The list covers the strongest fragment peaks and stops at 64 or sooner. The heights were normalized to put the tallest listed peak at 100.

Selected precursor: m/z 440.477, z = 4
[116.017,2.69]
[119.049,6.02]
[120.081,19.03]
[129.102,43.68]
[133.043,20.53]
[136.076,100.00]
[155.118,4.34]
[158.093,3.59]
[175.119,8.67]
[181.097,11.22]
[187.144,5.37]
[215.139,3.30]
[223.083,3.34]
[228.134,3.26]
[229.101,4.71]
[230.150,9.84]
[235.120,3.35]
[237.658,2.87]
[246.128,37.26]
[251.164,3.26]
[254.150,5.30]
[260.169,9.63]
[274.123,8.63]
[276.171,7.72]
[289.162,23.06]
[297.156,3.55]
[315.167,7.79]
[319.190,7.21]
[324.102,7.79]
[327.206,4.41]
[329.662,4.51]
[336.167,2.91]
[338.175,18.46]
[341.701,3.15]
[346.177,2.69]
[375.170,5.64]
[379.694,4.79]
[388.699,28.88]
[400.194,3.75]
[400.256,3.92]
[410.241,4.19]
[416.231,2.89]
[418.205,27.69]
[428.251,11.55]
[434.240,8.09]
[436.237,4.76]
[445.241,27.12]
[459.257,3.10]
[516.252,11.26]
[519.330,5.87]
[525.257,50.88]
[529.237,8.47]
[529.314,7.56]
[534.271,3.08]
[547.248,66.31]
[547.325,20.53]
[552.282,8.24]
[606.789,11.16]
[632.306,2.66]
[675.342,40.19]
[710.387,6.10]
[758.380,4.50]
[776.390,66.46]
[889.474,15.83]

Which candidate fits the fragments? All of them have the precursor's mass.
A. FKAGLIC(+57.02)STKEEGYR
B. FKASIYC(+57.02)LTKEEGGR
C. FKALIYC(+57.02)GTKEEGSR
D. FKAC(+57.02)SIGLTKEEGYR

B - FKASIYC(+57.02)LTKEEGGR.

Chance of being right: 99%
Ions assigned:
120.081 → immonium F
133.043 → immonium C(cam)
136.076 → immonium Y
158.093 → y1-NH3
175.119 → y1
187.144 → internal LT-CO
215.139 → internal LT
230.150 → internal TK
246.128 → internal C(+57.02)L-CO
274.123 → internal C(+57.02)L
276.171 → b2
289.162 → y3
324.102 → internal YC(+57.02)
329.662 → y6-NH3 2+
338.175 → y6 2+
375.170 → internal C(+57.02)LT
379.694 → y7-H2O 2+
388.699 → y7 2+
400.194 → y4-H2O
400.256 → internal KASI
416.231 → b4-H2O
418.205 → y4
434.240 → b4
445.241 → y8 2+
516.252 → y9-H2O 2+
519.330 → a5
525.257 → y9 2+
529.237 → y5-H2O
529.314 → b5-H2O
534.271 → b9-NH3 2+
547.248 → y5
547.325 → b5
606.789 → y10 2+
675.342 → y6
710.387 → b6
758.380 → y7-H2O
776.390 → y7
889.474 → y8